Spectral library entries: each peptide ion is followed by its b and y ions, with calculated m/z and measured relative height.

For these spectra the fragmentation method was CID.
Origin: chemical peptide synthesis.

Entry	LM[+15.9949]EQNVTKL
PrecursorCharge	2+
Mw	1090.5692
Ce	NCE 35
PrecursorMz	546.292
Peak,Mass,INTENSITY,Annotation
1,230.660,18,y4++
2,260.197,20,y2+
3,261.127,16,b2+
4,287.682,2,y5++
5,361.245,27,y3+
6,390.169,6,b3+
7,416.232,3,y7++
8,460.313,7,y4+
9,480.745,17,b8++
10,489.750,21,y8++
11,518.228,100,b4+
12,574.356,9,y5+
13,632.271,7,b5+
14,702.414,9,y6+
15,731.339,32,b6+
16,831.457,55,y7+
17,832.387,65,b7+
18,960.482,3,b8+
19,978.492,4,y8+

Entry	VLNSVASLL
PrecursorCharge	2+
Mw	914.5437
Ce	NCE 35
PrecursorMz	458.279
Peak,Mass,INTENSITY,Annotation
1,132.102,16,y1+
2,213.160,7,b2+
3,245.186,31,y2+
4,327.203,24,b3+
5,332.218,63,y3+
6,403.255,96,y4+
7,414.235,40,b4+
8,502.324,10,y5+
9,513.303,76,b5+
10,584.340,100,b6+
11,589.356,7,y6+
12,671.372,18,b7+
13,703.398,10,y7+
14,784.456,72,b8+

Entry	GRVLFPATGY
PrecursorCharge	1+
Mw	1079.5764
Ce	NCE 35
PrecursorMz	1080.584
Peak,Mass,INTENSITY,Annotation
1,313.198,3,b3+
2,340.150,9,y3+
3,411.187,2,y4+
4,426.282,18,b4+
5,508.240,100,y5+
6,573.351,52,b5+
7,655.309,36,y6+
8,670.404,5,b6+
9,741.441,16,b7+
10,768.393,5,y7+
11,842.488,27,b8+
12,867.461,2,y8+
13,899.510,63,b9+
14,1023.562,7,y9+

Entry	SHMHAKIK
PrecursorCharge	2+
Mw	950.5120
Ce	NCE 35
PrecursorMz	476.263
Peak,Mass,INTENSITY,Annotation
1,147.113,6,y1+
2,225.098,74,b2+
3,260.197,11,y2+
4,346.668,3,b6++
5,356.139,42,b3+
6,388.292,7,y3+
7,403.211,14,b7++
8,432.747,31,y7++
9,459.329,29,y4+
10,493.198,9,b4+
11,564.235,18,b5+
12,596.388,53,y5+
13,692.330,23,b6+
14,727.428,100,y6+
15,805.414,29,b7+

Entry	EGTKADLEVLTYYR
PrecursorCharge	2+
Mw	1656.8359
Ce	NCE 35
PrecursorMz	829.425
Peak,Mass,INTENSITY,Annotation
1,288.119,2,b3+
2,338.182,12,y2+
3,358.185,4,b7++
4,416.214,12,b4+
5,487.251,7,b5+
6,501.246,27,y3+
7,586.303,3,y9++
8,602.278,71,b6+
9,621.822,3,y10++
10,685.869,35,y11++
11,715.362,71,b7+
12,736.393,13,y12++
13,742.369,4,b13++
14,764.904,82,y13++
15,814.446,54,y6+
16,844.405,6,b8+
17,943.473,81,b9+
18,1056.557,86,b10+
19,1157.605,11,b11+
20,1171.599,100,y9+
21,1242.636,91,y10+
22,1320.668,7,b12+
23,1370.731,2,y11+
24,1483.731,5,b13+

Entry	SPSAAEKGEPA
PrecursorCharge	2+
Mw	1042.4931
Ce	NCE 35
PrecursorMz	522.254
Peak,Mass,INTENSITY,Annotation
1,185.092,9,b2+
2,187.108,39,y2+
3,272.124,2,b3+
4,343.161,5,b4+
5,373.172,1,y4+
6,386.695,1,y8++
7,414.198,8,b5+
8,429.204,3,b9++
9,430.211,8,y9++
10,477.730,16,b10++
11,478.738,21,y10++
12,501.267,14,y5+
13,543.241,5,b6+
14,630.309,20,y6+
15,671.336,5,b7+
16,701.346,33,y7+
17,728.357,2,b8+
18,772.384,12,y8+
19,857.400,100,b9+
20,859.416,20,y9+